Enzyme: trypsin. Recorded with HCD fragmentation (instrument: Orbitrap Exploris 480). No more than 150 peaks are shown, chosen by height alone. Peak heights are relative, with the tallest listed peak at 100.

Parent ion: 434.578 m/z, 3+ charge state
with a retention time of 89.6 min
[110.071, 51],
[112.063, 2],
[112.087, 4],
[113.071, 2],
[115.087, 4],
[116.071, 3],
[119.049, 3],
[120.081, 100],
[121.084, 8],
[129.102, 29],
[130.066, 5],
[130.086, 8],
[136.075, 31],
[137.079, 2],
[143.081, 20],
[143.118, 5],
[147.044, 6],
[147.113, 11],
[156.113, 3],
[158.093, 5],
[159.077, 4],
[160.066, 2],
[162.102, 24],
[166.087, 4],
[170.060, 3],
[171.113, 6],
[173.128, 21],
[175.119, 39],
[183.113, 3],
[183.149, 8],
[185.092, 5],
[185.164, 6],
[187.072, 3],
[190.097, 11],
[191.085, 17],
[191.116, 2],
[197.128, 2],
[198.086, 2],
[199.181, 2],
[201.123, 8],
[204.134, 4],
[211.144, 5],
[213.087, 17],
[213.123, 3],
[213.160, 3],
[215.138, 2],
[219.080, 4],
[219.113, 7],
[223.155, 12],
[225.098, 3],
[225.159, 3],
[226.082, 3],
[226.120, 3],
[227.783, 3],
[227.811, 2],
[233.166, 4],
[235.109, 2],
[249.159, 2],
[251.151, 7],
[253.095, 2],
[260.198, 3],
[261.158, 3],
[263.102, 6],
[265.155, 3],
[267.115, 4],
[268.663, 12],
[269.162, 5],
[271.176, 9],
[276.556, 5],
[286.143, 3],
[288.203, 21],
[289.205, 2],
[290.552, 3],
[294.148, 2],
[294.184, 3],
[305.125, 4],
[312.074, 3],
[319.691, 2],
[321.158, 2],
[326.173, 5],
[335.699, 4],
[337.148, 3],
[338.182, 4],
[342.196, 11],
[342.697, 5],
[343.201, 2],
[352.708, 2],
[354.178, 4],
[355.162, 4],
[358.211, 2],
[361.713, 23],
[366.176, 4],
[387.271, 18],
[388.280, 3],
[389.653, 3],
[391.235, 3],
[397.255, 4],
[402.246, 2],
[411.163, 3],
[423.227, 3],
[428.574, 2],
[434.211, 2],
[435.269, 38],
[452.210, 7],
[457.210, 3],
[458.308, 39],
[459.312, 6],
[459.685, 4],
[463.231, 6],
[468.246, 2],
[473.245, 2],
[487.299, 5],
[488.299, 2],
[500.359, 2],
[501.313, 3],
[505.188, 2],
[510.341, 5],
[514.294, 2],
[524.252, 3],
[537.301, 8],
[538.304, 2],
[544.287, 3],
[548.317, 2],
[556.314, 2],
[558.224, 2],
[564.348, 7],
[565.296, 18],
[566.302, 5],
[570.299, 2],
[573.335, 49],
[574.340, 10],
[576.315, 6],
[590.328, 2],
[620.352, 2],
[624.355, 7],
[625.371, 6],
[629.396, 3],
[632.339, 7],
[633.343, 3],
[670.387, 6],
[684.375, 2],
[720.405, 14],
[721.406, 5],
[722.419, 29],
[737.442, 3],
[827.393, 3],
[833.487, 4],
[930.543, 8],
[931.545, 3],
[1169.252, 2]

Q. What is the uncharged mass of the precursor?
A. 1300.712 Da. Working: subtract the proton mass 1.00728 from the m/z, then multiply by 3.

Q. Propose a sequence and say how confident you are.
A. {"QDKPLFDAVIR": "99%"}

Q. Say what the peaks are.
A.
  112.087 imm(R-17)
  120.081 imm(F)
  121.084 imm(F)+i
  158.093 y1-17
  175.119 y1
  226.082 b2-18
  226.120 b4-18^2
  271.176 y2-17
  288.203 y2
  289.205 y2+i
  354.178 b3-18
  355.162 b3-17
  358.211 int. PLF
  387.271 y3
  428.574 precursor-18^3
  452.210 b4-17
  458.308 y4
  459.312 y4+i
  556.314 y5-17
  565.296 b5-17
  566.302 b5-17+i
  573.335 y5
  574.340 y5+i
  720.405 y6
  721.406 y6+i
  827.393 b7-17
  833.487 y7
  930.543 y8
  931.545 y8+i

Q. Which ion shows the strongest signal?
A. Peak m/z 120.081 -> imm(F): the immonium ion of phenylalanine.

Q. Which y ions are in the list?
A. y1, y2, y3, y4, y5, y6, y7 and y8.

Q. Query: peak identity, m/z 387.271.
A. The peak at m/z 387.271 belongs to y3, i.e. the last 3 residues (VIR), charge 1+.

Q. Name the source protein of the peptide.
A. Protein timeless homolog (Timeless, Q9R1X4), residues 74 to 84.